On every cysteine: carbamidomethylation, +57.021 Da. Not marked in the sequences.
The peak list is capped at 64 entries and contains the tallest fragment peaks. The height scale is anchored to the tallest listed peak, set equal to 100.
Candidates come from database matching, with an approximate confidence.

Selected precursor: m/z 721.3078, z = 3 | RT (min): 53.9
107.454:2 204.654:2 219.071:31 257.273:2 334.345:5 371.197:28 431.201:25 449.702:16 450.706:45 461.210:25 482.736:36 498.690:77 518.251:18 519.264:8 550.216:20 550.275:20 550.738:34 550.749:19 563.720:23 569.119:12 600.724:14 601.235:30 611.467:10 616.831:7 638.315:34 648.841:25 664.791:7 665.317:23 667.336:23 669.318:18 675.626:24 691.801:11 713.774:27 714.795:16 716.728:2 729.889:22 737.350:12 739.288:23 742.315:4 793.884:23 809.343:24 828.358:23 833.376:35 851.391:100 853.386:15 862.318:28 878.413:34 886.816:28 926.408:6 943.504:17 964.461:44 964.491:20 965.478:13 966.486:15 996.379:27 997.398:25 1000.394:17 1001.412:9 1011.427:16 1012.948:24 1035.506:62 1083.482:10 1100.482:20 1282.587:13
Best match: M(+15.99)KPAGS(+79.97)VNDMALDAFDLDR (high)
Elemental formula: C87H141N24O34PS2; Monoisotopic mass: 2160.9221 Da; Mass error: -9.5 ppm; Explained intensity: 36%; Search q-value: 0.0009; Source protein: Ena/VASP-like protein (EVL, Q9UI08); Location: 364-382
Peaks accounted for: y(4) = 518.251, y(5) = 665.317, y(7) = 851.391, y(8) = 964.461, y(8)²⁺ = 482.736, y(9) = 1035.506, b(9) = 996.379, b(9)²⁺ = 498.690, b(13)²⁺ = 713.774, y(7)-H2O = 833.376, b(9)-H3PO4²⁺ = 449.702, b(11)-H3PO4 = 1100.482, b(11)-H3PO4²⁺ = 550.749, b(13)-H3PO4²⁺ = 664.791

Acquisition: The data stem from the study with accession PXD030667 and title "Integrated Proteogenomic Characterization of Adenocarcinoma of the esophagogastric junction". Sample organism: Homo sapiens. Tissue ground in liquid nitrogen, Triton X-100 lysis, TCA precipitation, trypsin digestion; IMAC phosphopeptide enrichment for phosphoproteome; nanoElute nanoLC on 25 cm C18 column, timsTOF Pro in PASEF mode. Cleavage enzyme: trypsin.